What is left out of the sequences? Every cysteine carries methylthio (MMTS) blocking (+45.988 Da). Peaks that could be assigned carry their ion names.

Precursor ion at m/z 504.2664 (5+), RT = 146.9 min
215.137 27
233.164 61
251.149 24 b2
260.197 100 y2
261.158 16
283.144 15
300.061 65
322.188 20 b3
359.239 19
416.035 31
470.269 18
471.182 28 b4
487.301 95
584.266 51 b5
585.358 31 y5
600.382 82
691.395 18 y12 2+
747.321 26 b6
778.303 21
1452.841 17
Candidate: IHACLYFIEPTGHYLKPLDLK [90%]
Modifications: only the fixed ones | Molecular formula: C119H181N27O29S2 | Calculated mass: 2516.2960 Da | Explained intensity: 39% | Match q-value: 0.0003 | Taxon: Saccharomyces cerevisiae | Measured neutral mass: 2516.296 Da | Residues whose order the peaks leave open: I1-H2, F7-E9, P10-K16, P17-D19, L20-K21

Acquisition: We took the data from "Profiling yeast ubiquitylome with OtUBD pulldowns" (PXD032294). The material is from Saccharomyces cerevisiae. Sample details: material: whole cell lysate, affinity pulldown eluate; medium: YPD; time: mid-exponential phase. Enzymatic digestion was performed using trypsin. The instrument in this experiment was Q Exactive.